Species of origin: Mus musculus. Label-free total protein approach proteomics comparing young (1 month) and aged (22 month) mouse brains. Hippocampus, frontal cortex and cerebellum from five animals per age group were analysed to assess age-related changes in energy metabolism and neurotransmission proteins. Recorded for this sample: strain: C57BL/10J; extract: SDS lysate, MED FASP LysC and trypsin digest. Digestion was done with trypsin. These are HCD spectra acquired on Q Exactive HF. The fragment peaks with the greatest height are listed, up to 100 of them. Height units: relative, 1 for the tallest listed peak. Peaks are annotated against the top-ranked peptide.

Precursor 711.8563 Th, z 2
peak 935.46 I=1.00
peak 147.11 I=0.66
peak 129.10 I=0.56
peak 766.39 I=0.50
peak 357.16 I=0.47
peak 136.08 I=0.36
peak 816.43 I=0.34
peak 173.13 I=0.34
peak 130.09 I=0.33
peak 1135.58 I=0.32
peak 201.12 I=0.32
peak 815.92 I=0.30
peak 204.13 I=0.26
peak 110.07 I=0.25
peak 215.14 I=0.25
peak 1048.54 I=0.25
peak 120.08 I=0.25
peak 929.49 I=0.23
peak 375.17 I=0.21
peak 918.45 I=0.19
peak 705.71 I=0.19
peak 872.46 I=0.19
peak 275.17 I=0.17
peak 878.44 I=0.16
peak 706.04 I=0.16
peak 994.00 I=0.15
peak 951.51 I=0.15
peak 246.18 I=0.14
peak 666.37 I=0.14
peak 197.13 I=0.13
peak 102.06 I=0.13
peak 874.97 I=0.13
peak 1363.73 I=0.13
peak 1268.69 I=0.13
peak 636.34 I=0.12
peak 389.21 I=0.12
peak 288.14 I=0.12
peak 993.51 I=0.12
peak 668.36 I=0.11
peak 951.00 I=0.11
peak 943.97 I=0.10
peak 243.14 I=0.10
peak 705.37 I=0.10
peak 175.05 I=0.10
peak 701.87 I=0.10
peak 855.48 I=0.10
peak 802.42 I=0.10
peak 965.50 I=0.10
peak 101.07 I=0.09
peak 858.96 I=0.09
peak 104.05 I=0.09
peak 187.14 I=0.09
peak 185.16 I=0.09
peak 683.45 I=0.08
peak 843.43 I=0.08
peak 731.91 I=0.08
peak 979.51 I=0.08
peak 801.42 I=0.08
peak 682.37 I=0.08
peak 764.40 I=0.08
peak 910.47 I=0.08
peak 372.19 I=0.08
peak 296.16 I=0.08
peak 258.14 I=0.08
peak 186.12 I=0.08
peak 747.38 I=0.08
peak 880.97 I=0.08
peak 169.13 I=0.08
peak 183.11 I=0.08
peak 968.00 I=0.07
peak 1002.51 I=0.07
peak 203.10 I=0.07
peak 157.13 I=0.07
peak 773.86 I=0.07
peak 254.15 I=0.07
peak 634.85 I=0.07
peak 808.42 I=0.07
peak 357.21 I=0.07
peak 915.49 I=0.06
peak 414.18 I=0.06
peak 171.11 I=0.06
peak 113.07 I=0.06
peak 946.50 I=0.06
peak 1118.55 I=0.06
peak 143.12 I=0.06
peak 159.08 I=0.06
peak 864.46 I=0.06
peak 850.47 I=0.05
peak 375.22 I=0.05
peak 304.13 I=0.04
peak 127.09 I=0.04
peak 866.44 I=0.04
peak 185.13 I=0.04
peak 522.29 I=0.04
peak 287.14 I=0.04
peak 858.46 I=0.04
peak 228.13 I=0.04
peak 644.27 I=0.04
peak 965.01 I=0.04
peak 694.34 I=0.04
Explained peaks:
ion	m/z
y1+	147.11
y2+	246.18
y3+	375.22
y4+	522.29
y5+	636.34
y6+	764.40
y7+	878.44
y8+	935.46
y9+	1048.54
y10+	1135.58
b2+	175.05
b3+	288.14
b4+	375.17
y1-H2O+	129.10
y1-NH3+	130.09
y3-H2O+	357.21
y10-NH3+	1118.55
b4-H2O+	357.16
internal-SIG	258.14
internal-CIS	304.13
internal-SIGN	372.19
Imm-Q	101.07
Imm-E	102.06
Imm-F	120.08
What it could be: {"ACISIGNQNFEVK": "99%"}
Mods: none | Monoisotopic mass: 1421.6973 Da | Backbone bonds with an ion: 11 of 12 | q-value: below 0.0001 | Residues whose order the peaks leave open: A1-C2